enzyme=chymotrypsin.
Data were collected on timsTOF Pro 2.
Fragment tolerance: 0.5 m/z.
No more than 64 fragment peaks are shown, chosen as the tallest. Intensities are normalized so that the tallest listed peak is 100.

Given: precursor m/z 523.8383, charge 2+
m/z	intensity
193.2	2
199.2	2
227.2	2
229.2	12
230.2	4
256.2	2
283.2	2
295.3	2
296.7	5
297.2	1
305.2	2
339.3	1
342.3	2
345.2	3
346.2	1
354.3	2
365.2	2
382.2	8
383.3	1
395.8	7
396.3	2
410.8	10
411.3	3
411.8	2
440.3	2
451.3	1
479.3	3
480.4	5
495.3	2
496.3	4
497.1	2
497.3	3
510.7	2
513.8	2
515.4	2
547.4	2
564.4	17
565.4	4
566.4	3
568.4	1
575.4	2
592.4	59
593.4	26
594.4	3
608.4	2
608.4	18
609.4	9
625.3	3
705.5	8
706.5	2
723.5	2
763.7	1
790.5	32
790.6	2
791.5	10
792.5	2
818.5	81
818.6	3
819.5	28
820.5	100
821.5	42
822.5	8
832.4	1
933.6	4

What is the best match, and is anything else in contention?
LLPRQPLPL [0.99]

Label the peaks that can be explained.
* 229.2 = y2
* 342.3 = y3
* 410.8 = y7^2
* 480.4 = b4
* 608.4 = b5
* 609.4 = b5+i
* 705.5 = b6
* 790.5 = a7
* 818.5 = b7
* 820.5 = y7
* 821.5 = y7+i
* 933.6 = y8

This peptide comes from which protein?
Paralemmin-1 (PALM, O75781), residues 193 to 201.